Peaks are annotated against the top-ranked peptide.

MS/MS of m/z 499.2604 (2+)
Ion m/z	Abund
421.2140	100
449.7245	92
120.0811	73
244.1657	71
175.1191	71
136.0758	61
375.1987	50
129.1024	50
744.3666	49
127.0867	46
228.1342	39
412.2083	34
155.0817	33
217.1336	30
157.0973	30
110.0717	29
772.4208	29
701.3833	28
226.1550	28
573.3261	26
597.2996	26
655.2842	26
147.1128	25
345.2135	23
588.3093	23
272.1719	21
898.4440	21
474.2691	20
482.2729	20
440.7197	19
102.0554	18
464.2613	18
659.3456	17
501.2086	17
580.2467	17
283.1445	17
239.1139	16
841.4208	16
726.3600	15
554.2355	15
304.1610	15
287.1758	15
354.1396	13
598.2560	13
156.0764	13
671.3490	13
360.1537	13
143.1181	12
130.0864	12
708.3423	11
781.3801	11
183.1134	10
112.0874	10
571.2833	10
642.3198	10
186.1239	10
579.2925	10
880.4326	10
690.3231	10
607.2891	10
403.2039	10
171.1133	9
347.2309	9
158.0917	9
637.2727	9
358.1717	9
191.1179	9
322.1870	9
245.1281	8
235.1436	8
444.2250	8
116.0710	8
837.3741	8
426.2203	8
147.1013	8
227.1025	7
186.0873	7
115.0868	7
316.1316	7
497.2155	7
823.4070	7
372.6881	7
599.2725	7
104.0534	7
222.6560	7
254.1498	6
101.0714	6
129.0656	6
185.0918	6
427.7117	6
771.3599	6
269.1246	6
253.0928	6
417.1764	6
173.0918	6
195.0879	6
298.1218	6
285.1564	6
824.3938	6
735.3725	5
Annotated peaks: 421.21 y(7)(2+), 449.72 y(8)(2+), 120.08 immonium F, 244.17 y(2), 129.10 a(2), 744.37 y(6), 127.09 GP-CO internal, 412.21 y(7)-H2O(2+), 155.08 GP internal, 217.13 PF-CO internal, 157.10 b(2), 110.07 immonium H, 226.16 a(3), 597.30 y(5), 147.11 y(1), 345.21 y(3), 898.44 y(8), 482.27 y(4), 440.72 y(8)-H2O(2+), 464.26 y(4)-H2O, 501.21 FDHT internal, 239.11 HT internal, 841.42 y(7), 726.36 y(6)-H2O, 354.14 DHT internal, 360.15 PFD internal, 130.09 y(1)-NH3, 579.29 y(5)-H2O, 880.43 y(8)-H2O, 245.13 PF internal, 497.22 PFDH internal, 823.41 y(7)-H2O, 372.69 y(6)(2+), 254.15 b(3), 253.09 DH internal, 417.18 GPFD internal, 824.39 y(7)-NH3
Peptide candidates:
1. VGPFDHTPK (prob. 0.99)
Mods: none; Monoisotopic mass: 996.5029 Da; Precursor error: +3.4 ppm; Cleavages seen: 8 of 8; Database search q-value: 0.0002; Protein match: PF6 protein (CHLRE_10g434400v5, Q9ATK5); Location: 1896-1904; Organism: Chlamydomonas reinhardtii
Likely co-fragmented peptide: KPSMYTEANVAER, charge 3, m/z 499.25; its peaks: 175.12 y(1), 304.16 y(2), 375.20 y(3), 444.23 b(4), 474.27 y(4), 588.31 y(5), 607.29 b(5), 659.35 y(6), 708.34 b(6)

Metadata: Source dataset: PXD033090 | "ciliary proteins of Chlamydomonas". The sample was sourced from Chlamydomonas reinhardtii. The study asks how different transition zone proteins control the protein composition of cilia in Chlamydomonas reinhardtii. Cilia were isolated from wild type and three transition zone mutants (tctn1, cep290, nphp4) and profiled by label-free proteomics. Sample conditions: strain: 21gr (CC-1690, mt+); genotype: wild type; material: cilia. Proteins were digested with trypsin. The measurements used Q Exactive HF as the mass spectrometer and HCD for fragmentation.